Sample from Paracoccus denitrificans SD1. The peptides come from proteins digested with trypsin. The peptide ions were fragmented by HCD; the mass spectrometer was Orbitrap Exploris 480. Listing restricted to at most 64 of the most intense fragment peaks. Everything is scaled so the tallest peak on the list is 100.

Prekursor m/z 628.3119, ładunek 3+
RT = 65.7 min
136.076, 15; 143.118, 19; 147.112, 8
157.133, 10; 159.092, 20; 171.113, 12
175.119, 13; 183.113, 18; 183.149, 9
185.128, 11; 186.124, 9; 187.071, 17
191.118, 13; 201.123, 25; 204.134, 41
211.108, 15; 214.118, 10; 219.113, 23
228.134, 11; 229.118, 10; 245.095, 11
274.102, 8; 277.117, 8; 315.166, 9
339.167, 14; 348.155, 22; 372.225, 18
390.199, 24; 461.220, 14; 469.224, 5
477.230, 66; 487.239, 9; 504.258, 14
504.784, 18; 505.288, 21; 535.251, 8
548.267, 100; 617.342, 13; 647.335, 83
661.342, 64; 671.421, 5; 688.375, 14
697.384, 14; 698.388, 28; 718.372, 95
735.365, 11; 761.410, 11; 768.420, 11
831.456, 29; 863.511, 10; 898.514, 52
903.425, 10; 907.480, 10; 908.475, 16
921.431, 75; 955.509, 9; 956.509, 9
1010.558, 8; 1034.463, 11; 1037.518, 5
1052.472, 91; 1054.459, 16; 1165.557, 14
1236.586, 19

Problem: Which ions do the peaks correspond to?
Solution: y1 +K = 147.112, y2 +G = 204.134, y4 +GE = 390.199, y5 +S = 477.230, y6 +A = 548.267, y7 +V = 647.335, y8 +A = 718.372, y9 +L = 831.456, b2 +KG = 186.124, b5 +YDA = 535.251, b7 +LS = 735.365, b9 +EG = 921.431, b9^2 = 461.220, b10 +M = 1052.472, b11 +L = 1165.557, b12 +A = 1236.586, y3-H2O = 315.166, b9-H2O = 903.425, b10-H2O = 1034.463, internal AV-CO = 143.118, internal AL-CO = 157.133, internal AV = 171.113, internal LS-H2O = 183.113, internal AL = 185.128, internal DA = 187.071, internal LS = 201.123, internal SEG = 274.102, immonium Y = 136.076

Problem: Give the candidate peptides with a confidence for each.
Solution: KGYDALSEGMLAVASGEGK
Confidence: confident, 99%
Next best: -

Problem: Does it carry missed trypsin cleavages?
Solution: Missed cleavages: 1; C-terminal to K1.

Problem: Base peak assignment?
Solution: The signal at m/z 548.267 is annotated y6: the last 6 residues (ASGEGK), charge 1+.